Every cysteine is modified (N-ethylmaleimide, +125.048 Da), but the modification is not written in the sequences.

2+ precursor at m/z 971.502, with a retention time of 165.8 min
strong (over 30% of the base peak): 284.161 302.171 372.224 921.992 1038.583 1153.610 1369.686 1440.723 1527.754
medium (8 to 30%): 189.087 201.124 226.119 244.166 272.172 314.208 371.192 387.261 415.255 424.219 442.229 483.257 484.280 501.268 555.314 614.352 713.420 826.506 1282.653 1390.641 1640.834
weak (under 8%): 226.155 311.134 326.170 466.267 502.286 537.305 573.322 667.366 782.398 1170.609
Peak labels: 372.224 -> y3 +PQK; 501.268 -> y4 +E; 614.352 -> y5 +L; 713.420 -> y6 +V; 826.506 -> y7 +I; 1038.583 -> y9 +PD; 1153.610 -> y10 +D; 1282.653 -> y11 +E; 1369.686 -> y12 +S; 1440.723 -> y13 +A; 1527.754 -> y14 +S; 1640.834 -> y15 +L; 189.087 -> b2 +TS; 302.171 -> b3 +L; 415.255 -> b4 +L; 502.286 -> b5 +S; 573.322 -> b6 +A; 483.257 -> y4-H2O; 284.161 -> b3-H2O; 484.280 -> b5-H2O; 555.314 -> b6-H2O; 387.261 -> a4; 201.124 -> SL internal; 226.119 -> PQ internal; 314.208 -> SLL internal; 326.170 -> PDI internal; 667.366 -> PDIVLE internal
Rank 1: TSLLSASEDPDIVLEPQK
Est. probability: 99%
PTMs: none; Calculated monoisotopic mass: 1940.9943 Da; Explained intensity: 81%; Bond coverage: 13 of 17; Species: Drosophila melanogaster; Precursor neutral mass: 1940.989 Da; Residues the ladder does not order: T1-S2, P10-D11, P16-K18

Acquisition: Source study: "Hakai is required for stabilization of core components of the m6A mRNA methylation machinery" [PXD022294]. Source organism: Drosophila melanogaster. Recorded for this sample: strain: S2R+; material: cells; genotype: control knockdown (lacZ dsRNA). Proteins were digested with trypsin. Peptides were fragmented with HCD and the spectra were recorded on Q Exactive Plus.